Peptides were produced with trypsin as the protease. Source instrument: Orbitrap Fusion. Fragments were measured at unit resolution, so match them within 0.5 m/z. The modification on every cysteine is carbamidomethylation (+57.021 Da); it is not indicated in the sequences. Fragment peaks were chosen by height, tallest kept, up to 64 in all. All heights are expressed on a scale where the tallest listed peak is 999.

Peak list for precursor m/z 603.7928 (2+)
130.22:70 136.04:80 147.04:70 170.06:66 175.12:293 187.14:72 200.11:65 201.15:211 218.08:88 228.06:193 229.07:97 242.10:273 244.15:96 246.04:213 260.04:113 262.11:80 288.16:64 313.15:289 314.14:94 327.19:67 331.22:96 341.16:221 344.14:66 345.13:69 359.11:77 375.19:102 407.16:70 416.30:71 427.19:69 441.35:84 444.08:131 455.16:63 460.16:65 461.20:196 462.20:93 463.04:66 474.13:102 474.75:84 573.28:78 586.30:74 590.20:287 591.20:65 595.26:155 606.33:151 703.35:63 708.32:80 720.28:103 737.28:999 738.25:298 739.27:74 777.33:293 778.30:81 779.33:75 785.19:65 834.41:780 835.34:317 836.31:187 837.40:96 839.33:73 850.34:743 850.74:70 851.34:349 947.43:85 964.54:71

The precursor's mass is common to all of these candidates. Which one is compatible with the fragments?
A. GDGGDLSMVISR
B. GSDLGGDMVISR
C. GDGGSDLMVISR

Best fit: B
Tally of matched b and y ions: 5 for A, 9 for B and 5 for C.

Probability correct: 99%
Marked peaks: 175.12 is y1; 262.11 is y2; 375.19 is y3; 720.28 is y6; 777.33 is y7; 834.41 is y8; 947.43 is y9; 260.04 is b3; 703.35 is y6-NH3; 242.10 is b3-H2O; 345.13 is a4; 474.13 is y4 or y9(2+); 778.30 is y7 isotope; 835.34 is y8 isotope